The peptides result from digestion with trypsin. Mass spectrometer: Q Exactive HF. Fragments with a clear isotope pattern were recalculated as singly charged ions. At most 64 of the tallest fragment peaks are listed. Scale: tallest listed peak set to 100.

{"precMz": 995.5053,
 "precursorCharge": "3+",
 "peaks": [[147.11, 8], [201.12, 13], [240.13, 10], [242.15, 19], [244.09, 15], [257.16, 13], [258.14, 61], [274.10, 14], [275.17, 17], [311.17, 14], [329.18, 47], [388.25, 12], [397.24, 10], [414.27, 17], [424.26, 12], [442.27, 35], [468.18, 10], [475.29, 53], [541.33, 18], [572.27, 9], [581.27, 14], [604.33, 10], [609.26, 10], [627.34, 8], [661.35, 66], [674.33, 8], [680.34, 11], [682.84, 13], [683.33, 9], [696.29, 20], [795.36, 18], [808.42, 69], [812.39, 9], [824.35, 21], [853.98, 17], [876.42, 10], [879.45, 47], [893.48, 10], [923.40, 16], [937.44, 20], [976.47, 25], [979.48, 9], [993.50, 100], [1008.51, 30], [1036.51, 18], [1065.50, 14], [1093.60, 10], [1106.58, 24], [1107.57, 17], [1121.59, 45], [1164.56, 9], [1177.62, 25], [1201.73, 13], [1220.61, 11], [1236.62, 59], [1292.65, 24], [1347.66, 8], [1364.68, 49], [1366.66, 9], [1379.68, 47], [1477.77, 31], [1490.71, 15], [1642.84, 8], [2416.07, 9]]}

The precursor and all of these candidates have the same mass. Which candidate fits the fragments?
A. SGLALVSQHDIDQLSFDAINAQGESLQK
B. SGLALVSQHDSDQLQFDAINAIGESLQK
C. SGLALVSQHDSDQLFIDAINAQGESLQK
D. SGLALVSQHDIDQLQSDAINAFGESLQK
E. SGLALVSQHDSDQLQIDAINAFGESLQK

D, namely SGLALVSQHDIDQLQSDAINAFGESLQK. Series b and y, matched ions: 17 for A, 12 for B, 12 for C, 24 for D and 18 for E.

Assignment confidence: 0.99
Peak identities: 993.50 [y9] | 808.42 [y7] | 661.35 [y6] | 258.14 [b3] | 1236.62 [b12] | 475.29 [y4] | 1364.68 [b13] | 329.18 [b4] | 879.45 [y8] | 1379.68 [y13] | 1121.59 [b11] | 442.27 [b5] | 1477.77 [b14] | 1008.51 [b10] | 976.47 [y9-NH3] | 1177.62 [y11] | 1106.58 [y10] | 1292.65 [y12] | 242.15 [QL internal] | 541.33 [b6] | 414.27 [a5] | 275.17 [y2] | 244.09 [DQ internal] | 1490.71 [y14-NH3] | 311.17 [b4-H2O] | 274.10 [SDA internal] | 682.84 [b13(2+)] | 201.12 [SL internal] | 257.16 [y2-H2O] | 424.26 [b5-H2O] | 388.25 [y3] | 468.18 [SQHD internal] | 1093.60 [a11] | 240.13 [b3-H2O] | 604.33 [y5] | 893.48 [b9] | 147.11 [y1] | 1347.66 [b13-NH3] | 674.33 [b13-NH3(2+)]